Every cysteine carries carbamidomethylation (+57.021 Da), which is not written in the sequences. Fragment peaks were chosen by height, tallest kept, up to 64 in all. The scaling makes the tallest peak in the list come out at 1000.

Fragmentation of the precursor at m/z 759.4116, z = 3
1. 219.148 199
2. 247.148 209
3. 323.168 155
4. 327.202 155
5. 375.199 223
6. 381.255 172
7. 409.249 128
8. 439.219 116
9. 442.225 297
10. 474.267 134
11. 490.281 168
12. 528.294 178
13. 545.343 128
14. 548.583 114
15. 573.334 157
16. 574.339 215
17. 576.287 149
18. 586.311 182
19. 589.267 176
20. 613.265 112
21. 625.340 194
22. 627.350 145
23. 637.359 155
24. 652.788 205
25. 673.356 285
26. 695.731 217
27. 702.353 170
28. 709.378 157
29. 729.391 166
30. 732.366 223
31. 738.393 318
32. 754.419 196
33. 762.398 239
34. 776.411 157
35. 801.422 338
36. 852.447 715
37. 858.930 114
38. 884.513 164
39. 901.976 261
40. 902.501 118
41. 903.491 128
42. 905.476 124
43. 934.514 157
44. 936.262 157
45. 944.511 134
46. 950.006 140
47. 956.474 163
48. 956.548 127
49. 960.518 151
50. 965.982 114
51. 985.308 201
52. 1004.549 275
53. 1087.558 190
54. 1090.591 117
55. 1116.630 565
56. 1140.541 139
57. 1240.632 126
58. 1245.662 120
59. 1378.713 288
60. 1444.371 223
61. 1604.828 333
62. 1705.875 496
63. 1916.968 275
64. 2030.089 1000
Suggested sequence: VFINVVEVMELAGLHHVQGGK
Conf.: high
Other candidates: n/a
Modifications: none | Elemental formula: C103H166N28O28S | Theoretical neutral mass: 2275.2147 Da | Mass error: -0.8 ppm | Intensity explained: 44% | Measured neutral mass: 2275.213 Da
Peak identities: 219.148 a_2 | 247.148 b_2 | 327.202 INV internal | 375.199 FIN internal | 442.225 NVVE internal | 474.267 b_4 | 545.343 a_5 | 573.334 b_5 | 625.340 y_6 | 729.391 y_14-H2O++ | 738.393 y_14++ | 762.398 y_7 | 852.447 y_16++ | 901.976 y_17++ | 944.511 b_17++ | 950.006 y_18-H2O++ | 1116.630 y_11 | 1245.662 y_12 | 1604.828 y_15 | 1916.968 y_18 | 2030.089 y_19

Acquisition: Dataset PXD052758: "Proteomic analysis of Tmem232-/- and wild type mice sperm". Taxon: Mus musculus. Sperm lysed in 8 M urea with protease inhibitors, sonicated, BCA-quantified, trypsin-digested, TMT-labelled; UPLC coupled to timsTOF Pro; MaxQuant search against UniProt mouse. The sample: material: sperm from caudal epididymis; time: 8 weeks old; multiplexed genotypes: Tmem232 knockout and wild type. The protein sample was treated with trypsin for digestion. Spectra were acquired on timsTOF Pro. Multiply charged fragments may be listed at their singly charged m/z, since the data were charge-deconvoluted.